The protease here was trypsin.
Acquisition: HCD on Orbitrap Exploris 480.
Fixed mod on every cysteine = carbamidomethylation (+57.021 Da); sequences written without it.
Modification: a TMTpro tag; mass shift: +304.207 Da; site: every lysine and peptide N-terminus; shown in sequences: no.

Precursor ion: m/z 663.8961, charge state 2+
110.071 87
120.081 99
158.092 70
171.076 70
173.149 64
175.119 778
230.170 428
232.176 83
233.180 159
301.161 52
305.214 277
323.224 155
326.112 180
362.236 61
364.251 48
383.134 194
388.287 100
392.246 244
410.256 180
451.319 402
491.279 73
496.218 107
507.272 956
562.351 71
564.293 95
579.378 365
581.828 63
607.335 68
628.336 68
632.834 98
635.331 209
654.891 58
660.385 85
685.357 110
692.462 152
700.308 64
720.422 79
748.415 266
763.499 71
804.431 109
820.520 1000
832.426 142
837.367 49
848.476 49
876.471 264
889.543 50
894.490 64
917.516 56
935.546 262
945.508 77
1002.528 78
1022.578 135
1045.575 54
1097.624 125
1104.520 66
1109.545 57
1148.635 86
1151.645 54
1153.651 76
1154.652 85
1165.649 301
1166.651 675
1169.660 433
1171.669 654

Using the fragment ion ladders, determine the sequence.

A precursor at m/z 663.8961 with charge 2+ means a neutral mass of 1325.778 Da.

y ions in order from the C-terminus, measured from water plus a proton (19.018):
y1 451.319: +432.301 = K(+304.21)
y2 579.378: +128.059 = Q
y3 692.462: +113.084 = L/I
y4 763.499: +71.037 = A
y5 820.520: +57.021 = G
y6 935.546: +115.026 = maybe D
Last y ion to MH+: 391.24 = S with the terminal +304.21

b series, read from the N-terminus, starting from a proton (1.007):
b1 392.246: +391.239 = S with the terminal +304.21
b2 507.272: +115.026 = maybe D
b3 564.293: +57.021 = G
b4 635.331: +71.038 = A
b5 748.415: +113.084 = L/I
b6 876.471: +128.056 = Q
Step from the last b ion to MH+ less water: 432.30 = K(+304.21)

Putting the steps together: S{115.026}GALQK. This is not a full sequence. Leu and Ile weigh the same, so both are written L.

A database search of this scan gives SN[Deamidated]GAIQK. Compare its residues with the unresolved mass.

N[Deamidated] weighs 115.027, for the gap of 115.026.
Its calculated mass is 1325.780 Da, and the precursor gives 1325.778.

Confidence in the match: 0.99
Identified fragments: cleaved tag (305.21) | a1+ (364.25) | b1+ (392.25) | y1+ (451.32) | b2+ (507.27) | y2-NH3+ (562.35) | b3+ (564.29) | y2+ (579.38) | a4+ (607.34) | b4+ (635.33) | precursor-H2O++ (654.89) | y3+ (692.46) | a5+ (720.42) | b5+ (748.42) | y4+ (763.50) | y5+ (820.52) | a6+ (848.48) | b6+ (876.47) | y6+ (935.55)